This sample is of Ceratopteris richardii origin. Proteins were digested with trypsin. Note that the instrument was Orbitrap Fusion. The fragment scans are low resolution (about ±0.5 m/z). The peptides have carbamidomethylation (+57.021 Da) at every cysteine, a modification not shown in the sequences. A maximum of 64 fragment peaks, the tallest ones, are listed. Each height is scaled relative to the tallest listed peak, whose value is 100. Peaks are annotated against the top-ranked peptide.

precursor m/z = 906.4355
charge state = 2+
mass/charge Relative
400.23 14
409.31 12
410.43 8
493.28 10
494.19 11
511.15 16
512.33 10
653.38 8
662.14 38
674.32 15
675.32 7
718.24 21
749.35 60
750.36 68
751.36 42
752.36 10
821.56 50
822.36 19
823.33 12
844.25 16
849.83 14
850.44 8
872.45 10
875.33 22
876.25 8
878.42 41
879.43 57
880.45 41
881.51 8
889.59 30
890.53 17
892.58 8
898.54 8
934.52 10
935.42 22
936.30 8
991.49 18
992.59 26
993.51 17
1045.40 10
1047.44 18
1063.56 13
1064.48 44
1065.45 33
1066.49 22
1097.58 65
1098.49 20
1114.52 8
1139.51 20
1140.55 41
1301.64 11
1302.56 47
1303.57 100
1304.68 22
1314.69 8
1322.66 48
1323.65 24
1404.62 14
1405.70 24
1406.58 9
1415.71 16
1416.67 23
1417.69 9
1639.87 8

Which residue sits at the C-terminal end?
Residue: arginine (R).

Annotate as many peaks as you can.
m/z 409.31: y3
m/z 493.28: b5-H2O
m/z 494.19: b5-NH3
m/z 511.15: b5
m/z 674.32: b6
m/z 675.32: b6 iso1
m/z 749.35: y7
m/z 821.56: b7
m/z 822.36: b7 iso1
m/z 878.42: y8
m/z 934.52: b8
m/z 991.49: y9
m/z 1045.40: b9-H2O
m/z 1063.56: b9
m/z 1301.64: y11
m/z 1639.87: y14

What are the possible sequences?
DGPQLYM(ox)IEPSGVAYR
Confidence in the match: very strong

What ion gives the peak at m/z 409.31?
It is y3 at m/z 409.31: the last 3 residues (AYR), charge 1+.

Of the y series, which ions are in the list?
y3, y7, y8, y9, y11 and y14.

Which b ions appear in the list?
b5, b6, b7, b8 and b9.

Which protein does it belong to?
Proteasome subunit alpha type (KP509_09G057400, A0A8T2U885), residues 144 to 159.